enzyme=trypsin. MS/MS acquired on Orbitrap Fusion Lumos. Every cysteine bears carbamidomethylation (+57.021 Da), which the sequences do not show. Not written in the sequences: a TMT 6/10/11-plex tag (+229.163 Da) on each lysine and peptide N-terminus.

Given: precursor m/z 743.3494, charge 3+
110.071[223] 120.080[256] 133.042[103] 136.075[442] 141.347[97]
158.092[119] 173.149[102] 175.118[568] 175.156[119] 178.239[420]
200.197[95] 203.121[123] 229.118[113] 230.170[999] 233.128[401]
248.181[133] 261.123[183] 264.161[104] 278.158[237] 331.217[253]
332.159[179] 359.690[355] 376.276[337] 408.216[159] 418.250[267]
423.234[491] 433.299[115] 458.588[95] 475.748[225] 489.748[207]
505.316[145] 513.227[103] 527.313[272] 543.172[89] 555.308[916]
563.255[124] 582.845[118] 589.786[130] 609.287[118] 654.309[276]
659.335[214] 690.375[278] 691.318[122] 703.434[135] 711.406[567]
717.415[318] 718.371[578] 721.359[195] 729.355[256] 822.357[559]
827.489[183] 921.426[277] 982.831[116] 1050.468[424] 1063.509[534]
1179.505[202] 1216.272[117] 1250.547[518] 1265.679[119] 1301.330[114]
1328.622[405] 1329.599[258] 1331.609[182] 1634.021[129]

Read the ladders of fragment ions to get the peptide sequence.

The precursor at m/z 743.3494, charge 3+, has a neutral mass of 2227.026 Da.

y series from the C-terminal end, starting value H2O + H+ (19.018):
y1 175.118: +156.100 = R
y(n) 563.255: +388.137 = residues not identified by this step
y(n) 691.318: +128.063 = Q
y(n) 822.357: +131.039 = M
y(n) 921.426: +99.069 = V
y(n) 1050.468: +129.042 = E
y(n) 1179.505: +129.037 = E
y(n) 1250.547: +71.042 = A
Mass difference, last y ion to MH+: 977.49 = residues not identified by this step

Reading from the N-terminal end, the b series starts at a proton (1.007):
b1 331.217: +330.210 = T with the terminal +229.16
b2 418.250: +87.033 = S
b3 555.308: +137.058 = H
b4 718.371: +163.063 = Y

From b 718.371, y 1250.547 and the neutral mass: 260.12 = possibly L/I + M(+15.99), or P + Y

These steps get as far as TSHY<gap 260.12>AEEVMQ<gap 388.137>R, leaving the gaps open.

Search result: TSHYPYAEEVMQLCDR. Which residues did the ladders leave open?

PY accounts for the 260.12 gap (calc. 260.116).
LC[Carbamidomethyl]D accounts for the 388.137 gap (calc. 388.142).
Whole peptide: calculated 2227.024 Da, measured 2227.026.

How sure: 0.99
Annotated peaks: 110.071 (H immonium) | 133.042 (C(cam) immonium) | 136.075 (Y immonium) | 158.092 (y1-NH3) | 175.118 (y1) | 229.118 (internal EV) | 230.170 (whole tag) | 233.128 (internal YP-CO) | 261.123 (internal YP) | 278.158 (b3 2+) | 331.217 (b1) | 332.159 (internal PYA) | 359.690 (b4 2+) | 408.216 (b5 2+) | 418.250 (b2) | 489.748 (b6 2+) | 527.313 (a3) | 555.308 (b3) | 563.255 (y4) | 589.786 (b8 2+) | 654.309 (b9 2+) | 690.375 (a4) | 691.318 (y5) | 718.371 (b4) | 822.357 (y6) | 921.426 (y7) | 1050.468 (y8) | 1179.505 (y9) | 1250.547 (y10)